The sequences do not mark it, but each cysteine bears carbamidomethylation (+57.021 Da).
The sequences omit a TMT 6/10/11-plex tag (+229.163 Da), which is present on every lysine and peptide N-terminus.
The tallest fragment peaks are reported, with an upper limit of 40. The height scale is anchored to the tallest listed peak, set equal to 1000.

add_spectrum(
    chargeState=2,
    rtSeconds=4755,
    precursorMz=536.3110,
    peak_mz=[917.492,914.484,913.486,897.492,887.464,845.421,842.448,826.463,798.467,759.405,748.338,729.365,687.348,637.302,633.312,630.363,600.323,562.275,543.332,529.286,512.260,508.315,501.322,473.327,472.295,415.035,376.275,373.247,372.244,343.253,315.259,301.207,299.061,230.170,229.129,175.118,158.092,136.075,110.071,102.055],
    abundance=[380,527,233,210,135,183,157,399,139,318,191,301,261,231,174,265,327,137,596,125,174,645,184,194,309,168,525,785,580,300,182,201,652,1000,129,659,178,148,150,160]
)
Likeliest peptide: IEAPWAR
Reliability: 99%
Modifications: only the fixed ones; Calculated monoisotopic mass: 1070.6076 Da; Precursor mass error: -0.1 ppm; Intensity explained: 41%; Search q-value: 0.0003; Protein: Large ribosomal subunit protein bL17m (MRPL17, A0ABI7ZAB8); Position in protein: 71-77; Taxon: Felis catus; Residues whose order the peaks leave open: P4-W5
Identified fragments:
* 102.055 = E immonium
* 158.092 = y1-NH3
* 175.118 = y1
* 229.129 = y2-NH3
* 230.170 = intact tag
* 315.259 = a1
* 343.253 = b1
* 472.295 = b2
* 512.260 = y4-NH3
* 529.286 = y4
* 543.332 = b3
* 600.323 = y5
* 729.365 = y6
* 798.467 = a5
* 826.463 = b5
* 897.492 = b6

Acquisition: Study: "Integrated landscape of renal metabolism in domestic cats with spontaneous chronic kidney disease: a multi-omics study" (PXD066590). Derived from Felis catus. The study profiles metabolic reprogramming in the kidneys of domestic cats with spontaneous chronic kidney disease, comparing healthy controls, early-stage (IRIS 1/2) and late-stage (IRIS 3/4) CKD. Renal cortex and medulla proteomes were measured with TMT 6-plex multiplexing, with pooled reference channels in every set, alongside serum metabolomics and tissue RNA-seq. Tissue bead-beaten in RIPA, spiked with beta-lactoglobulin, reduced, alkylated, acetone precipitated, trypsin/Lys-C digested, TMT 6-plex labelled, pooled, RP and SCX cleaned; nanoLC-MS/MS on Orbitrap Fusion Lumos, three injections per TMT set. Sample details: material: kidney cortex. Digestion protease: trypsin. Mass spectrometer: Orbitrap Fusion Lumos.